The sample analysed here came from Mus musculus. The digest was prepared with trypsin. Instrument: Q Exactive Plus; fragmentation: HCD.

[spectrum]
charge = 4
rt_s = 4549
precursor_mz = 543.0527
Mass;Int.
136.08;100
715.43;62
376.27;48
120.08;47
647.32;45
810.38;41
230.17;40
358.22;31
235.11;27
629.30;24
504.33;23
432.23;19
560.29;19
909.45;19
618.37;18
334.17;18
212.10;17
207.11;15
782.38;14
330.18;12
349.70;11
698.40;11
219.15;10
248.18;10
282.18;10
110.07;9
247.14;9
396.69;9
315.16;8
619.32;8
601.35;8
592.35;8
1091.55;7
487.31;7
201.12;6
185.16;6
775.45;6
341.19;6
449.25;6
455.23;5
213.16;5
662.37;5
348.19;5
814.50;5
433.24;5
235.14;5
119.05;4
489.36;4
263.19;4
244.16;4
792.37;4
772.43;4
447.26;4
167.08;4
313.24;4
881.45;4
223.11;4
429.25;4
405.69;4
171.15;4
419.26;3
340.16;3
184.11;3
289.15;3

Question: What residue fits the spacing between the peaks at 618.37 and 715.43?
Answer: Spacing 97.06 -> proline (P), residue mass 97.05.

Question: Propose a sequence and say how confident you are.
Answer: [+229.1629]-SDQSYVISFVVPNQK[+229.1629]
Confidence in the match: high, 99%

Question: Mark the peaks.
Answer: 120.08: Imm-F | 136.08: Imm-Y | 184.11: PN-CO internal | 185.16: VI-CO internal | 201.12: IS internal | 207.11: SF-CO internal | 212.10: PN internal | 213.16: VI internal | 219.15: FV-CO internal | 230.17: cleaved tag | 235.11: SF internal | 244.16: y(2)-NH3++ | 247.14: FV internal | 330.18: ISF-H2O internal | 334.17: SFV internal | 340.16: PNQ internal | 348.19: ISF internal | 349.70: y(4)-NH3++ | 358.22: y(4)++ | 376.27: y(1) | 432.23: b(2) | 447.26: VISF internal | 487.31: y(2)-NH3 | 504.33: y(2) | 560.29: b(3) | 601.35: y(3)-NH3 | 618.37: y(3) | 619.32: a(4) | 629.30: b(4)-H2O | 647.32: b(4) | 698.40: y(4)-NH3 | 715.43: y(4) | 782.38: a(5) | 792.37: b(5)-H2O | 810.38: b(5) | 814.50: y(5) | 881.45: a(6) | 909.45: b(6) | 1091.55: b(8)-H2O

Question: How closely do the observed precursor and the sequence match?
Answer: The mass error is -3.0 ppm, as the calculated m/z is 543.0544.

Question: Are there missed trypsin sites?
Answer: No, none.

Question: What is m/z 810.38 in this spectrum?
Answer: The ion observed at m/z 810.38 is b(5). It represents the first 5 residues (SDQSY), charge 1+.